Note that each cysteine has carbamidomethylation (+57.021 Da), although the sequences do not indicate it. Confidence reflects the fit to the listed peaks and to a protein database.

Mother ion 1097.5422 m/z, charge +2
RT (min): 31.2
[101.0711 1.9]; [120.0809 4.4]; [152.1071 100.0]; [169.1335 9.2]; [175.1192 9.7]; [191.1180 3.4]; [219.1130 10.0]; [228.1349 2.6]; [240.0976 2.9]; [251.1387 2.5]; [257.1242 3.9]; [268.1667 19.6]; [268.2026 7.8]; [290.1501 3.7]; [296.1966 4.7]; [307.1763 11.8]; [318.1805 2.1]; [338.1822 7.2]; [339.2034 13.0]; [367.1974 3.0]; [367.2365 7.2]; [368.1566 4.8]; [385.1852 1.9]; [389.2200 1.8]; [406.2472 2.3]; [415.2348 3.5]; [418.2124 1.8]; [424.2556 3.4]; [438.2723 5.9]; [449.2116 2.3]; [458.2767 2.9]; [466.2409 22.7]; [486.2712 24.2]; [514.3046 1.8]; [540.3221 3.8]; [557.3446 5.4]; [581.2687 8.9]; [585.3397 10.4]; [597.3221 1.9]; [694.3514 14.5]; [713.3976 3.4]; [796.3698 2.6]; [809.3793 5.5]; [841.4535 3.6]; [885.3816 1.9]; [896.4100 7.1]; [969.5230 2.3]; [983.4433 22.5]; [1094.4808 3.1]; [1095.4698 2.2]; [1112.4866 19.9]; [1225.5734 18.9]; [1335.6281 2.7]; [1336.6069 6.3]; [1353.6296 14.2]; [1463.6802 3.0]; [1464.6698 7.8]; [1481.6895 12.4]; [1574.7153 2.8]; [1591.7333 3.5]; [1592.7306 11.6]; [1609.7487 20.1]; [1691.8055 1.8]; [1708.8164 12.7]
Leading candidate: FAAK(+68.03)VQQQLESSDLDQYR
ID confidence: 99%
Also possible: n/a
Chemical formula: C96H148N26O33 | Precursor error: -0.2 ppm | Explained intensity: 71% | Cleavages seen: 16 of 17 | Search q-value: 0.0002 | Protein match: ATP-dependent RNA helicase DeaD (deaD, Q8XA87) | Location: 387-404
Peak assignments:
486.2712	b4
466.2409	y3
983.4433	y8
1609.7487	y13
1112.4866	y9
268.1667	internal AK(+68.03)
1225.5734	y10
694.3514	y5
1353.6296	y11
339.2034	internal AAK(+68.03)
1708.8164	y14
1481.6895	y12
1592.7306	y13-NH3
585.3397	b5
219.1130	b2
175.1192	y1
581.2687	y4
1464.6698	y12-NH3
268.2026	internal K(+68.03)V-CO
338.1822	y2
367.2365	internal AK(+68.03)V
896.4100	y7
1336.6069	y11-NH3
438.2723	internal AAK(+68.03)V
809.3793	y6
557.3446	a5
296.1966	internal K(+68.03)V
120.0809	Imm-F
257.1242	internal QQ
290.1501	b3
841.4535	b7
1591.7333	y13-H2O
191.1180	a2
424.2556	internal K(+68.03)VQ
713.3976	b6
1094.4808	y9-H2O
1463.6802	y12-H2O
458.2767	a4
1335.6281	y11-H2O
796.3698	y13-H2O²⁺
228.1349	internal VQ
969.5230	b8
449.2116	y3-NH3
1095.4698	y9-NH3
597.3221	b10-H2O²⁺
385.1852	internal QQQ
101.0711	Imm-Q

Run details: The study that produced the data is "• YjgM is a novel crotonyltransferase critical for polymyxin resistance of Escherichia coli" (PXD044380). The specimen is from Escherichia coli. Sample details: material: whole-cell protein; genotype: wild type; extract: crotonyl-lysine peptide enrichment. Proteins were digested with trypsin. Peptides were fragmented with HCD and the spectra were recorded on Q Exactive.